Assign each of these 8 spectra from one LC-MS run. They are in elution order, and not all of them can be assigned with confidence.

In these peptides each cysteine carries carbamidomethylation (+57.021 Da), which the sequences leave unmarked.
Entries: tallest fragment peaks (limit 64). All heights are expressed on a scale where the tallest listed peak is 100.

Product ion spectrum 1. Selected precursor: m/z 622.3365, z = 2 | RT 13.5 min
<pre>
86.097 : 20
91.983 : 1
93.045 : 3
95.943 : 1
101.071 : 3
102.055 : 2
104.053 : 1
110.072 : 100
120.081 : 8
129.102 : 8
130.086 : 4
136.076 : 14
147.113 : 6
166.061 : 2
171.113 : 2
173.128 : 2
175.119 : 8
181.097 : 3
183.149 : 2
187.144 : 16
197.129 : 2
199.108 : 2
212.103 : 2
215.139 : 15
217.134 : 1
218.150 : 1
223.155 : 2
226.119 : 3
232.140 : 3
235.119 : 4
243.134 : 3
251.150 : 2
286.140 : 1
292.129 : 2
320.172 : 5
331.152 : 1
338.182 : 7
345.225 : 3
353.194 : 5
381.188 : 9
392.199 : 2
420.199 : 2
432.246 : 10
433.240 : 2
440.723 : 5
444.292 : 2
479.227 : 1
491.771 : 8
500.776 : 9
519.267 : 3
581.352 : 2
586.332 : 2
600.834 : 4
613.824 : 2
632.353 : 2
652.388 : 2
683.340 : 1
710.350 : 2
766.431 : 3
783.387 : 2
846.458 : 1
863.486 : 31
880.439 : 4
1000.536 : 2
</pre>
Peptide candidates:
- [+43.0058]-SIHPNAHVIGR	85%
Monoisotopic mass: 1242.6582 Da; Mass error: +0.2 ppm; Precursor neutral mass: 1242.658 Da; Stretches of unproven order: S1-I2
Assigned peaks:
<pre>
86.097 : 20 = imm. L/I
91.983 : 1 = ?
93.045 : 3 = ?
95.943 : 1 = ?
101.071 : 3 = ?
102.055 : 2 = ?
104.053 : 1 = ?
110.072 : 100 = imm. H
120.081 : 8 = ?
129.102 : 8 = ?
130.086 : 4 = ?
136.076 : 14 = ?
147.113 : 6 = ?
166.061 : 2 = ?
171.113 : 2 = internal IG
173.128 : 2 = ?
175.119 : 8 = y1+
181.097 : 3 = ?
183.149 : 2 = ?
187.144 : 16 = ?
197.129 : 2 = ?
199.108 : 2 = ?
212.103 : 2 = internal PN
215.139 : 15 = ?
217.134 : 1 = ?
218.150 : 1 = ?
223.155 : 2 = internal IH-CO
226.119 : 3 = b2-H2O+
232.140 : 3 = y2+
235.119 : 4 = internal HP
243.134 : 3 = ?
251.150 : 2 = internal IH
286.140 : 1 = ?
292.129 : 2 = ?
320.172 : 5 = ?
331.152 : 1 = ?
338.182 : 7 = ?
345.225 : 3 = y3+
353.194 : 5 = a3+
381.188 : 9 = b3+
392.199 : 2 = ?
420.199 : 2 = internal HPNA
432.246 : 10 = y8++
433.240 : 2 = ?
440.723 : 5 = ?
444.292 : 2 = y4+
479.227 : 1 = ?
491.771 : 8 = ?
500.776 : 9 = y9++
519.267 : 3 = internal PNAHV
581.352 : 2 = y5+
586.332 : 2 = ?
600.834 : 4 = ?
613.824 : 2 = precursor-NH3++
632.353 : 2 = internal PNAHVI
652.388 : 2 = y6+
683.340 : 1 = ?
710.350 : 2 = ?
766.431 : 3 = y7+
783.387 : 2 = ?
846.458 : 1 = y8-NH3+
863.486 : 31 = y8+
880.439 : 4 = ?
1000.536 : 2 = y9+
</pre>

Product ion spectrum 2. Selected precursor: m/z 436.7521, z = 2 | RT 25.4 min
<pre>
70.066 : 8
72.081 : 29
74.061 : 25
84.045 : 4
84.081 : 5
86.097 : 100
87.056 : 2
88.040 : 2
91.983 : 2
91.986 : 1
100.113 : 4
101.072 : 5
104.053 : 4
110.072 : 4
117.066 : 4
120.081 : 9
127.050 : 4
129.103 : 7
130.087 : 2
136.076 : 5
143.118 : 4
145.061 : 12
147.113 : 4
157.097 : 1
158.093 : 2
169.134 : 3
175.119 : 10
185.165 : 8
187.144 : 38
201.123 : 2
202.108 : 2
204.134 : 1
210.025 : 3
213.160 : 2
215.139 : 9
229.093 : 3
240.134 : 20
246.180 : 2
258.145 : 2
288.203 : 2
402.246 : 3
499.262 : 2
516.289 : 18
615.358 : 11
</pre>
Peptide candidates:
- [+43.0058]-TLVNNLR	90%
Monoisotopic mass: 871.4876 Da; Mass error: +2.4 ppm; Source protein: DNA-directed RNA polymerase subunit beta (rpoB, A0A1Q1L9C9); Location: 1170-1176; Precursor neutral mass: 871.490 Da; Stretches of unproven order: none
Assigned peaks:
<pre>
70.066 : 8 = ?
72.081 : 29 = imm. V
74.061 : 25 = imm. T
84.045 : 4 = ?
84.081 : 5 = ?
86.097 : 100 = imm. L/I
87.056 : 2 = imm. N
88.040 : 2 = ?
91.983 : 2 = ?
91.986 : 1 = ?
100.113 : 4 = ?
101.072 : 5 = ?
104.053 : 4 = ?
110.072 : 4 = ?
117.066 : 4 = a1+
120.081 : 9 = ?
127.050 : 4 = ?
129.103 : 7 = ?
130.087 : 2 = ?
136.076 : 5 = ?
143.118 : 4 = ?
145.061 : 12 = b1+
147.113 : 4 = ?
157.097 : 1 = ?
158.093 : 2 = y1-NH3+
169.134 : 3 = ?
175.119 : 10 = y1+
185.165 : 8 = internal LV-CO
187.144 : 38 = ?
201.123 : 2 = ?
202.108 : 2 = ?
204.134 : 1 = ?
210.025 : 3 = ?
213.160 : 2 = internal LV
215.139 : 9 = ?
229.093 : 3 = internal NN
240.134 : 20 = b2-H2O+
246.180 : 2 = ?
258.145 : 2 = b2+
288.203 : 2 = y2+
402.246 : 3 = y3+
499.262 : 2 = y4-NH3+
516.289 : 18 = y4+
615.358 : 11 = y5+
</pre>

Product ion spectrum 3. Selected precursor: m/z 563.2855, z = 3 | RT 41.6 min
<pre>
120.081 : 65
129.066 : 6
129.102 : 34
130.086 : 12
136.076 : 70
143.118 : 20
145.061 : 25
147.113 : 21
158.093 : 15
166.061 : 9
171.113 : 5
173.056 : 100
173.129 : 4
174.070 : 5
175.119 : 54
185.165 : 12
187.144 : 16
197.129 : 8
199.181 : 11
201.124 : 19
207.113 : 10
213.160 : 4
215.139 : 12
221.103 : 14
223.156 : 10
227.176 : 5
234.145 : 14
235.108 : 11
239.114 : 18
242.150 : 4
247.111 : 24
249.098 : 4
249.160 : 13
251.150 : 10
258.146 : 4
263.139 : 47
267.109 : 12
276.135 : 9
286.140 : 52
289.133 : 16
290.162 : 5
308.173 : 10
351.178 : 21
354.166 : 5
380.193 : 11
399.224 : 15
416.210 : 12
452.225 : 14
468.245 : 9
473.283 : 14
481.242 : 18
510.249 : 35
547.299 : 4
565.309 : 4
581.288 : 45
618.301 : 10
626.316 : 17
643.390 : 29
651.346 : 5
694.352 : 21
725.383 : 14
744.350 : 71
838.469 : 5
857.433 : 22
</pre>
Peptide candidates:
- [+43.0058]-GIHTLEHLYAGFMR	70%
Precursor neutral mass: 1686.835 Da
Assigned peaks:
<pre>
120.081 : 65 = imm. F
129.066 : 6 = internal AG
129.102 : 34 = ?
130.086 : 12 = ?
136.076 : 70 = imm. Y
143.118 : 20 = ?
145.061 : 25 = ?
147.113 : 21 = ?
158.093 : 15 = y1-NH3+
166.061 : 9 = ?
171.113 : 5 = ?
173.056 : 100 = ?
173.129 : 4 = ?
174.070 : 5 = ?
175.119 : 54 = y1+
185.165 : 12 = ?
187.144 : 16 = internal TL-CO
197.129 : 8 = internal TL-H2O
199.181 : 11 = ?
201.124 : 19 = ?
207.113 : 10 = internal YA-CO
213.160 : 4 = ?
215.139 : 12 = internal TL
221.103 : 14 = internal HT-H2O
223.156 : 10 = internal IH-CO
227.176 : 5 = ?
234.145 : 14 = ?
235.108 : 11 = internal YA
239.114 : 18 = internal HT
242.150 : 4 = ?
247.111 : 24 = ?
249.098 : 4 = internal EH-H2O
249.160 : 13 = ?
251.150 : 10 = internal IH
258.146 : 4 = ?
263.139 : 47 = ?
267.109 : 12 = internal EH
276.135 : 9 = internal AGF
286.140 : 52 = ?
289.133 : 16 = y2-NH3+
290.162 : 5 = ?
308.173 : 10 = ?
351.178 : 21 = b3+
354.166 : 5 = ?
380.193 : 11 = internal LEH
399.224 : 15 = ?
416.210 : 12 = b7++
452.225 : 14 = b4+
468.245 : 9 = ?
473.283 : 14 = ?
481.242 : 18 = internal HTLE
510.249 : 35 = y4+
547.299 : 4 = b5-H2O+
565.309 : 4 = b5+
581.288 : 45 = y5+
618.301 : 10 = ?
626.316 : 17 = ?
643.390 : 29 = ?
651.346 : 5 = ?
694.352 : 21 = b6+
725.383 : 14 = ?
744.350 : 71 = y6+
838.469 : 5 = ?
857.433 : 22 = y7+
</pre>

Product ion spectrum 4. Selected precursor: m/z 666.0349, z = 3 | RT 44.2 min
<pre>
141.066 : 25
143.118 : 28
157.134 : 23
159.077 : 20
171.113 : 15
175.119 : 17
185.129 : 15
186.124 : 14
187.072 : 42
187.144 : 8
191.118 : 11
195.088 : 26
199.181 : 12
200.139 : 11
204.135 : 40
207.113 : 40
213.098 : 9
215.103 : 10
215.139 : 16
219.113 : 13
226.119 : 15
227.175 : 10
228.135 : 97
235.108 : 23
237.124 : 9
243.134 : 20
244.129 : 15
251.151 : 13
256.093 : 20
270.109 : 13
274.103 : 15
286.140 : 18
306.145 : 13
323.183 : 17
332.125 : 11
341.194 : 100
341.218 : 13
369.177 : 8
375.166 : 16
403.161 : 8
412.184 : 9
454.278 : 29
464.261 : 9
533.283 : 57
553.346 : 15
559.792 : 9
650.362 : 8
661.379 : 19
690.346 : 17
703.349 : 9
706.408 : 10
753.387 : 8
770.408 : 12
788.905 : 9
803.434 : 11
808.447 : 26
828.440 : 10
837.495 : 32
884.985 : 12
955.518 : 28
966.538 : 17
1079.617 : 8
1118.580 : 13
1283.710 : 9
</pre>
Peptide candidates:
- [+43.0058]-ALLEDKGFLEGLNVIHGK	90%
Monoisotopic mass: 1995.0789 Da; Mass error: +2.0 ppm; Source protein: Alanine dehydrogenase (ald, A0ABD4KGP8); Location: 332-349; Precursor neutral mass: 1995.083 Da; Stretches of unproven order: A1-L2, E4-D5, G11-N13, G17-K18
Assigned peaks:
<pre>
141.066 : 25 = ?
143.118 : 28 = ?
157.134 : 23 = ?
159.077 : 20 = ?
171.113 : 15 = ?
175.119 : 17 = ?
185.129 : 15 = ?
186.124 : 14 = y2-H2O+
187.072 : 42 = ?
187.144 : 8 = ?
191.118 : 11 = ?
195.088 : 26 = ?
199.181 : 12 = ?
200.139 : 11 = a2+
204.135 : 40 = y2+
207.113 : 40 = ?
213.098 : 9 = ?
215.103 : 10 = ?
215.139 : 16 = ?
219.113 : 13 = ?
226.119 : 15 = ?
227.175 : 10 = ?
228.135 : 97 = b2+
235.108 : 23 = ?
237.124 : 9 = ?
243.134 : 20 = ?
244.129 : 15 = ?
251.151 : 13 = ?
256.093 : 20 = ?
270.109 : 13 = ?
274.103 : 15 = ?
286.140 : 18 = ?
306.145 : 13 = ?
323.183 : 17 = y3-H2O+
332.125 : 11 = ?
341.194 : 100 = y3+
341.218 : 13 = b3+
369.177 : 8 = ?
375.166 : 16 = ?
403.161 : 8 = ?
412.184 : 9 = ?
454.278 : 29 = y4+
464.261 : 9 = internal NVIH
533.283 : 57 = ?
553.346 : 15 = y5+
559.792 : 9 = ?
650.362 : 8 = y6-NH3+
661.379 : 19 = ?
690.346 : 17 = ?
703.349 : 9 = ?
706.408 : 10 = y13++
753.387 : 8 = ?
770.408 : 12 = b7+
788.905 : 9 = ?
803.434 : 11 = ?
808.447 : 26 = ?
828.440 : 10 = ?
837.495 : 32 = y8+
884.985 : 12 = y16++
955.518 : 28 = ?
966.538 : 17 = y9+
1079.617 : 8 = y10+
1118.580 : 13 = ?
1283.710 : 9 = y12+
</pre>

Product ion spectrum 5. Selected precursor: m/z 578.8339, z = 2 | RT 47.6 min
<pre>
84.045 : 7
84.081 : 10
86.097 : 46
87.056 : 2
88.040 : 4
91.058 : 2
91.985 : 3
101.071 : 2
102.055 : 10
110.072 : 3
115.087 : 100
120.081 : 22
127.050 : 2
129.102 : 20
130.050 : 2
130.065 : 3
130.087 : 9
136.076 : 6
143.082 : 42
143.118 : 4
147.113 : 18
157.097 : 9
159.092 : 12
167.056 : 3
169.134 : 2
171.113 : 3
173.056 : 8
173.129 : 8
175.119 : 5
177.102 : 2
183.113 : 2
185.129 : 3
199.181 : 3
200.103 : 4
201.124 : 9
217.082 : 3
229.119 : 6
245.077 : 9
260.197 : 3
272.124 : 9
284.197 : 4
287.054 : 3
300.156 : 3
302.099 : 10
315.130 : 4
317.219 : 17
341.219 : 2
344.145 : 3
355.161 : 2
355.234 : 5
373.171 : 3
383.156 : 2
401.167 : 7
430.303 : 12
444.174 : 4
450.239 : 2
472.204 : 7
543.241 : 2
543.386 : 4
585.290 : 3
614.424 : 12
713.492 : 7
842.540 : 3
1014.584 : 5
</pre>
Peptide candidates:
- [+43.0058]-VGDEVAIIGIK	85%
Monoisotopic mass: 1155.6499 Da; Mass error: +2.9 ppm; Source protein: Elongation factor Tu (tuf, A0A191W0Y9); Location: 239-249; Precursor neutral mass: 1155.653 Da; Stretches of unproven order: none
Assigned peaks:
<pre>
84.045 : 7 = imm. E-H2O
84.081 : 10 = imm. K-NH3
86.097 : 46 = imm. L/I
87.056 : 2 = ?
88.040 : 4 = imm. D
91.058 : 2 = ?
91.985 : 3 = ?
101.071 : 2 = ?
102.055 : 10 = imm. E
110.072 : 3 = ?
115.087 : 100 = a1+
120.081 : 22 = ?
127.050 : 2 = ?
129.102 : 20 = y1-H2O+
130.050 : 2 = ?
130.065 : 3 = ?
130.087 : 9 = y1-NH3+
136.076 : 6 = ?
143.082 : 42 = b1+
143.118 : 4 = internal VA-CO
147.113 : 18 = y1+
157.097 : 9 = ?
159.092 : 12 = ?
167.056 : 3 = ?
169.134 : 2 = ?
171.113 : 3 = internal VA
173.056 : 8 = internal GD
173.129 : 8 = ?
175.119 : 5 = ?
177.102 : 2 = ?
183.113 : 2 = ?
185.129 : 3 = internal AI
199.181 : 3 = ?
200.103 : 4 = b2+
201.124 : 9 = internal EV-CO
217.082 : 3 = internal DE-CO
229.119 : 6 = internal EV
245.077 : 9 = internal DE
260.197 : 3 = y2+
272.124 : 9 = ?
284.197 : 4 = internal VAI
287.054 : 3 = ?
300.156 : 3 = internal EVA
302.099 : 10 = internal GDE
315.130 : 4 = b3+
317.219 : 17 = y3+
341.219 : 2 = ?
344.145 : 3 = internal DEV
355.161 : 2 = ?
355.234 : 5 = internal AIIG
373.171 : 3 = ?
383.156 : 2 = ?
401.167 : 7 = internal GDEV
430.303 : 12 = y4+
444.174 : 4 = b4+
450.239 : 2 = ?
472.204 : 7 = ?
543.241 : 2 = b5+
543.386 : 4 = y5+
585.290 : 3 = ?
614.424 : 12 = y6+
713.492 : 7 = y7+
842.540 : 3 = y8+
1014.584 : 5 = y10+
</pre>

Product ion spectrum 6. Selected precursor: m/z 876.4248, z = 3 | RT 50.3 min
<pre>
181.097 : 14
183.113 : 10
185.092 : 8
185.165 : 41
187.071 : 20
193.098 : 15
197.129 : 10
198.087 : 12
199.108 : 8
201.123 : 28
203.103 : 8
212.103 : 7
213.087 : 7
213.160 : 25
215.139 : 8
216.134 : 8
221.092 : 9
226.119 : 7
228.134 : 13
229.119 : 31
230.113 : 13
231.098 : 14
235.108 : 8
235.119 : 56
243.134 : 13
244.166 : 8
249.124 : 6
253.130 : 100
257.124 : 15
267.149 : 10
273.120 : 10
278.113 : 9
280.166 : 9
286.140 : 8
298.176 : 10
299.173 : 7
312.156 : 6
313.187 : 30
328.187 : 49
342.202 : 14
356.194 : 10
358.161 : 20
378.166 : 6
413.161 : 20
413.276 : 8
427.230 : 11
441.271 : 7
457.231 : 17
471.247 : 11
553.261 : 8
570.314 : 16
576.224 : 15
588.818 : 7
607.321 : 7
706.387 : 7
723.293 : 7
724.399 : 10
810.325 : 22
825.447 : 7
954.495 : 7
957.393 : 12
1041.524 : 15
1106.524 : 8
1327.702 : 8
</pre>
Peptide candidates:
- VLDLEPSKNPTVTEFFSFYCPH	90%
Monoisotopic mass: 2626.2414 Da; Mass error: +4.3 ppm; Precursor neutral mass: 2626.253 Da; Stretches of unproven order: V1-L2, P6-F15, P21-H22
Assigned peaks:
<pre>
181.097 : 14 = ?
183.113 : 10 = ?
185.092 : 8 = ?
185.165 : 41 = a2+
187.071 : 20 = ?
193.098 : 15 = ?
197.129 : 10 = ?
198.087 : 12 = ?
199.108 : 8 = ?
201.123 : 28 = ?
203.103 : 8 = ?
212.103 : 7 = ?
213.087 : 7 = ?
213.160 : 25 = b2+
215.139 : 8 = ?
216.134 : 8 = ?
221.092 : 9 = ?
226.119 : 7 = ?
228.134 : 13 = ?
229.119 : 31 = ?
230.113 : 13 = ?
231.098 : 14 = ?
235.108 : 8 = ?
235.119 : 56 = y2-H2O+
243.134 : 13 = ?
244.166 : 8 = ?
249.124 : 6 = ?
253.130 : 100 = y2+
257.124 : 15 = ?
267.149 : 10 = ?
273.120 : 10 = ?
278.113 : 9 = ?
280.166 : 9 = internal PTV-H2O
286.140 : 8 = ?
298.176 : 10 = internal PTV
299.173 : 7 = ?
312.156 : 6 = ?
313.187 : 30 = internal PSK
328.187 : 49 = b3+
342.202 : 14 = internal LDL
356.194 : 10 = ?
358.161 : 20 = internal DLE
378.166 : 6 = internal TEF
413.161 : 20 = y3+
413.276 : 8 = a4+
427.230 : 11 = internal PSKN
441.271 : 7 = b4+
457.231 : 17 = ?
471.247 : 11 = internal LDLE
553.261 : 8 = ?
570.314 : 16 = b5+
576.224 : 15 = y4+
588.818 : 7 = b11-H2O++
607.321 : 7 = ?
706.387 : 7 = ?
723.293 : 7 = y5+
724.399 : 10 = ?
810.325 : 22 = y6+
825.447 : 7 = ?
954.495 : 7 = ?
957.393 : 12 = y7+
1041.524 : 15 = ?
1106.524 : 8 = ?
1327.702 : 8 = ?
</pre>

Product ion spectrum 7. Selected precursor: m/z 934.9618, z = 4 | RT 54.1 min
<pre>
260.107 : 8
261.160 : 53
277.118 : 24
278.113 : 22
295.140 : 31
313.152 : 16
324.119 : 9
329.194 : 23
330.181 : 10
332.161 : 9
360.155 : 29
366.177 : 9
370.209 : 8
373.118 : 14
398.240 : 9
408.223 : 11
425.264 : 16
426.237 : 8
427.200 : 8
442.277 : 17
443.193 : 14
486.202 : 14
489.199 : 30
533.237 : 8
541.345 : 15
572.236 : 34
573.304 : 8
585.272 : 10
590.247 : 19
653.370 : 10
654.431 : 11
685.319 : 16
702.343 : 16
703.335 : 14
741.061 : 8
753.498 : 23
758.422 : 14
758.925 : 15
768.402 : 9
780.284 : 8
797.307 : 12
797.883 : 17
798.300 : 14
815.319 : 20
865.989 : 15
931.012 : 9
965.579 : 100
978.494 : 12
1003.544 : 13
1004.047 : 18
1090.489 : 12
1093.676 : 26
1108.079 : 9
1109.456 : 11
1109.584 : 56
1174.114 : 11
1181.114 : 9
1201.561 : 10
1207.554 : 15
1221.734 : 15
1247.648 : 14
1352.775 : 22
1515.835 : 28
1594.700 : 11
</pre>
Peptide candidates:
- YNSDTYAPAGSLFEPDFETIYMQKPDVIVIGPR with an M+3 precursor	99%
Monoisotopic mass: 3732.8022 Da; Precursor neutral mass: 3735.818 Da (M+3 peak); Stretches of unproven order: Y1-N2, S3-A7, P8-L12, P15-D16, F17-I20, P25-D26, G31-R33
Assigned peaks:
<pre>
260.107 : 8 = b2-H2O+
261.160 : 53 = internal LF
277.118 : 24 = internal FE
278.113 : 22 = b2+
295.140 : 31 = ?
313.152 : 16 = internal PAGS
324.119 : 9 = ?
329.194 : 23 = y3+
330.181 : 10 = ?
332.161 : 9 = internal YAP
360.155 : 29 = internal PDF
366.177 : 9 = ?
370.209 : 8 = ?
373.118 : 14 = ?
398.240 : 9 = ?
408.223 : 11 = ?
425.264 : 16 = ?
426.237 : 8 = internal PAGSL
427.200 : 8 = ?
442.277 : 17 = y4+
443.193 : 14 = ?
486.202 : 14 = ?
489.199 : 30 = internal FEPD
533.237 : 8 = ?
541.345 : 15 = y5+
572.236 : 34 = ?
573.304 : 8 = internal PAGSLF
585.272 : 10 = ?
590.247 : 19 = internal PDFET
653.370 : 10 = ?
654.431 : 11 = y6+
685.319 : 16 = ?
702.343 : 16 = ?
703.335 : 14 = internal PDFETI
741.061 : 8 = ?
753.498 : 23 = y7+
758.422 : 14 = y13++
758.925 : 15 = y13++ isotope
768.402 : 9 = ?
780.284 : 8 = ?
797.307 : 12 = b7-H2O+
797.883 : 17 = ?
798.300 : 14 = b7-NH3+
815.319 : 20 = b7+
865.989 : 15 = ?
931.012 : 9 = ?
965.579 : 100 = y9+
978.494 : 12 = ?
1003.544 : 13 = y17++
1004.047 : 18 = y17++ isotope
1090.489 : 12 = ?
1093.676 : 26 = y10+
1108.079 : 9 = ?
1109.456 : 11 = b11-H2O+
1109.584 : 56 = y19++
1174.114 : 11 = y20++
1181.114 : 9 = ?
1201.561 : 10 = ?
1207.554 : 15 = ?
1221.734 : 15 = y11+
1247.648 : 14 = y21++
1352.775 : 22 = y12+
1515.835 : 28 = y13+
1594.700 : 11 = ?
</pre>

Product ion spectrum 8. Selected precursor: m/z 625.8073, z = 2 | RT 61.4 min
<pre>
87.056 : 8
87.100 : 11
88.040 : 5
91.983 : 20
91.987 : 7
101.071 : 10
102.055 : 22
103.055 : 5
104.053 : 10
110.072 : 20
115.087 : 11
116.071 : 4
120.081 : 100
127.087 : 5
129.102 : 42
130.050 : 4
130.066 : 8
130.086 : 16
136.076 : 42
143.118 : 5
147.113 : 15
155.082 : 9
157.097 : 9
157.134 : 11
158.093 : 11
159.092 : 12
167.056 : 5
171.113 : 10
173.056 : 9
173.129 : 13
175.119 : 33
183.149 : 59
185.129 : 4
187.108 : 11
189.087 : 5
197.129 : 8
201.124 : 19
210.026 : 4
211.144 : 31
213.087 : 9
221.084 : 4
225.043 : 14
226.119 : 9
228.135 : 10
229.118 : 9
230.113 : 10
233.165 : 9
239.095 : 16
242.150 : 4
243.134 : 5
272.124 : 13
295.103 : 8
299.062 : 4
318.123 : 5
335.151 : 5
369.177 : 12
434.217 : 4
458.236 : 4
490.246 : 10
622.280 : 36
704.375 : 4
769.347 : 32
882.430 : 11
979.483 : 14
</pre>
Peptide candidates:
- [+43.0058]-DLPLFGMVCR	80%
Precursor neutral mass: 1249.600 Da
Assigned peaks:
<pre>
87.056 : 8 = ?
87.100 : 11 = ?
88.040 : 5 = imm. D
91.983 : 20 = ?
91.987 : 7 = ?
101.071 : 10 = ?
102.055 : 22 = ?
103.055 : 5 = ?
104.053 : 10 = imm. M
110.072 : 20 = ?
115.087 : 11 = ?
116.071 : 4 = ?
120.081 : 100 = imm. F
127.087 : 5 = ?
129.102 : 42 = ?
130.050 : 4 = ?
130.066 : 8 = ?
130.086 : 16 = ?
136.076 : 42 = ?
143.118 : 5 = ?
147.113 : 15 = ?
155.082 : 9 = ?
157.097 : 9 = ?
157.134 : 11 = ?
158.093 : 11 = y1-NH3+
159.092 : 12 = ?
167.056 : 5 = ?
171.113 : 10 = ?
173.056 : 9 = ?
173.129 : 13 = ?
175.119 : 33 = y1+
183.149 : 59 = ?
185.129 : 4 = ?
187.108 : 11 = ?
189.087 : 5 = ?
197.129 : 8 = ?
201.124 : 19 = ?
210.026 : 4 = ?
211.144 : 31 = ?
213.087 : 9 = ?
221.084 : 4 = ?
225.043 : 14 = ?
226.119 : 9 = ?
228.135 : 10 = ?
229.118 : 9 = ?
230.113 : 10 = ?
233.165 : 9 = ?
239.095 : 16 = ?
242.150 : 4 = ?
243.134 : 5 = ?
272.124 : 13 = b2+
295.103 : 8 = ?
299.062 : 4 = ?
318.123 : 5 = y2-NH3+
335.151 : 5 = y2+
369.177 : 12 = b3+
434.217 : 4 = y3+
458.236 : 4 = ?
490.246 : 10 = y8++
622.280 : 36 = y5+
704.375 : 4 = ?
769.347 : 32 = y6+
882.430 : 11 = y7+
979.483 : 14 = y8+
</pre>

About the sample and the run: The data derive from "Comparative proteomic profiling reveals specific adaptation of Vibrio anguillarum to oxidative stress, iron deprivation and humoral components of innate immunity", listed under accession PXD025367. The sample is from Vibrio anguillarum. Cultures in LB with 2% salt (LBs20) at 25°C harvested at several OD600 values or grown in M9va with salmon serum; pellet and secretome separated, bead homogenization, TCA precipitation, trypsin digestion, nanoLC-MS/MS on Ultimate 3000 with Q Exactive. The digestion used trypsin. Recorded with HCD fragmentation (instrument: Q Exactive).